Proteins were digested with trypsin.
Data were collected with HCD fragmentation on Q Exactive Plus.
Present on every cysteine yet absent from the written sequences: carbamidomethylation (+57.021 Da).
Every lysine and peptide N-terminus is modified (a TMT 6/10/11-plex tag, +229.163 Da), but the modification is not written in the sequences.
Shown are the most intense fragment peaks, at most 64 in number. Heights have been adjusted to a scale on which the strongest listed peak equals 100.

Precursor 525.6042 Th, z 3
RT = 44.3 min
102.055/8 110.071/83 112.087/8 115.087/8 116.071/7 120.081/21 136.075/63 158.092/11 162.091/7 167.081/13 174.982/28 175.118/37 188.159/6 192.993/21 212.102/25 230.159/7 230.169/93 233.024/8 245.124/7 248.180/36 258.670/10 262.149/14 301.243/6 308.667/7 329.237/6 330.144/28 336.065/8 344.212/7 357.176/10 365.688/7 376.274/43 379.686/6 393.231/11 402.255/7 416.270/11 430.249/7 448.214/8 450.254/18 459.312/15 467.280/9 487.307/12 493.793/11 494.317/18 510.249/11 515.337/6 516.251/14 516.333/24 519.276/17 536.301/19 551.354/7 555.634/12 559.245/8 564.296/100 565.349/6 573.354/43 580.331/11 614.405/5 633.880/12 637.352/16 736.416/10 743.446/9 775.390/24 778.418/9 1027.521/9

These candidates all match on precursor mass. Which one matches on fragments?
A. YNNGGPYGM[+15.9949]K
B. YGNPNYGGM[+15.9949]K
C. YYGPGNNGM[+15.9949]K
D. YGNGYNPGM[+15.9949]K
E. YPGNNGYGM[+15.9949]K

The answer is B.

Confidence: confident
Fragment ions: imm Y = 136.075, whole tag = 230.169, y1 = 376.274, b1 = 393.231, b2 = 450.254, y2-64 = 459.312, y3-64 = 516.333, a3 = 536.301, b3 = 564.296, y4-64 = 573.354, y3 = 580.331, y4 = 637.352, y5-64 = 736.416, b5 = 775.390